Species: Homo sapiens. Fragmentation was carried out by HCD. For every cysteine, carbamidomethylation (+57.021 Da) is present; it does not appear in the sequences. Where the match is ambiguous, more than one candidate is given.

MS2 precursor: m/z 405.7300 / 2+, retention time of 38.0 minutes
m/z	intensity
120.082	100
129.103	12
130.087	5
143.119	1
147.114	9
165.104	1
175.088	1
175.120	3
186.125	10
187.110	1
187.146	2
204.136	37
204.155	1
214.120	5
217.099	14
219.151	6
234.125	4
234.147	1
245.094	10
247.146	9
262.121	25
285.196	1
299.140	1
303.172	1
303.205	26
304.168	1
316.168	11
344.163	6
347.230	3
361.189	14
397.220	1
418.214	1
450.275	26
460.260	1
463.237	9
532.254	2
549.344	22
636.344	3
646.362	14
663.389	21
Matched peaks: y(1) (147.114), y(2) (204.136), y(3) (303.205), y(4) (450.275), y(5) (549.344), y(6) (663.389), b(2) (262.121), b(3) (361.189), y(1)-H2O (129.103), y(1)-NH3 (130.087), y(2)-H2O (186.125), y(2)-NH3 (187.110), y(3)-H2O (285.196), y(6)-NH3 (646.362), b(2)-NH3 (245.094), b(3)-NH3 (344.163), a(2) (234.125), precursor-NH3^2+ (397.220), int. NV (214.120), int. VF-CO (219.151), int. VF (247.146), int. FVG (304.168), int. NVFV (460.260), imm F (120.082)
Ranking:
* FNVFVGK - 0.90
Modified residues: none; Elemental formula: C40H59N9O9; Monoisotopic mass: 809.4436 Da; Mass error: +2.3 ppm; Matched intensity: 87%; Bond coverage: 6 of 6; From protein: Peptidyl-prolyl cis-trans isomerase FKBP9 (FKBP9, O95302); Location: 81-87; Order taken from the database: none